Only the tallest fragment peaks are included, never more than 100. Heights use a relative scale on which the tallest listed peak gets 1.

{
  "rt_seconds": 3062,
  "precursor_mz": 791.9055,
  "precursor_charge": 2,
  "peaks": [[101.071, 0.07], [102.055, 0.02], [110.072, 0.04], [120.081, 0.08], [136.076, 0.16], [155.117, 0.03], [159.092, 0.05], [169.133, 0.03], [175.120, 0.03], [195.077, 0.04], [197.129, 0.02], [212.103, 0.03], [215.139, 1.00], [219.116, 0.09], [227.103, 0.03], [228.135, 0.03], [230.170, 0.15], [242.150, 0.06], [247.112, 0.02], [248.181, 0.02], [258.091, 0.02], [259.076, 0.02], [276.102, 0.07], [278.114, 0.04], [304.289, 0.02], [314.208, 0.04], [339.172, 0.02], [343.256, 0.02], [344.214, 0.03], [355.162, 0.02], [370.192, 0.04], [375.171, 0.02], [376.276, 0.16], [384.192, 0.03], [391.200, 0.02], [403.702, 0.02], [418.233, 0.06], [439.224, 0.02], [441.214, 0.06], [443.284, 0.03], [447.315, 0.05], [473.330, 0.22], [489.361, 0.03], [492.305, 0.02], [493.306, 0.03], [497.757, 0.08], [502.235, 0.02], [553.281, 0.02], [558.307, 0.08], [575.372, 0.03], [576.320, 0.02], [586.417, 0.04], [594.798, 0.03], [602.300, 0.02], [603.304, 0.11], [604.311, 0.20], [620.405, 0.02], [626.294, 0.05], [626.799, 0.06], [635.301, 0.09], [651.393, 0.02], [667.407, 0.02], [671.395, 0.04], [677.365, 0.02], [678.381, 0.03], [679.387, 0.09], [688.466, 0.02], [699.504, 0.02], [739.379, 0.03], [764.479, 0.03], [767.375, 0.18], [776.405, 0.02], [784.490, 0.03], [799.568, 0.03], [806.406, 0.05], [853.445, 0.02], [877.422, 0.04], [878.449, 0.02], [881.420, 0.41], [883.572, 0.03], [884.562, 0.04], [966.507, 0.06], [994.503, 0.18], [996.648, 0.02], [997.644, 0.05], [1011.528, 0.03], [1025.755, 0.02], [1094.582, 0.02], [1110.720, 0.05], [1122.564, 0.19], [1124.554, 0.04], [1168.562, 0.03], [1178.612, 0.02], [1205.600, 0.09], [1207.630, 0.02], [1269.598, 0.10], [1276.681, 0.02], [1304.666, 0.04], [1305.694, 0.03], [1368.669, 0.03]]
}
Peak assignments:
imm Q 101.071
imm Y 136.076
imm W 159.092
y2-H2O 197.129
y2 215.139
internal M(ox)V-CO 219.116
internal NL 228.135
tag ion 230.170
internal LQ 242.150
internal M(ox)V 247.112
internal QM(ox) 276.102
internal YN 278.114
y3 314.208
internal QM(ox)V 375.171
internal YNL 391.200
b2 418.233
a3 576.320
b3 604.311
a4 739.379
b4 767.375
b5 881.420
a6 966.507
b6 994.503
b7 1122.564
b8-CH4SO 1205.600
b8 1269.598
b9-CH4SO 1304.666
b9 1368.669
Putative IDs:
- (tmt)-GMWYNLQM(ox)VPV [firm, 99%]
Theoretical neutral mass: 1581.7886 Da
Error: +4.9 ppm
Matched intensity: 55%
Bonds covered: 8 of 10
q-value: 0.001
Species: Rattus norvegicus
Specificity: one end was not made by the enzyme
Order not fixed by the main ion series: G1-M2, P10-V11

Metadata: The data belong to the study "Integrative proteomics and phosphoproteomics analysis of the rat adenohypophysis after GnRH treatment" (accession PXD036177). The sample was prepared from Rattus norvegicus. Sample details: material: adenohypophysis; multiplexed conditions: negative control and GnRH (gonadorelin) treated. The sample was digested using trypsin. Instrument: Q Exactive HF (fragmentation by HCD).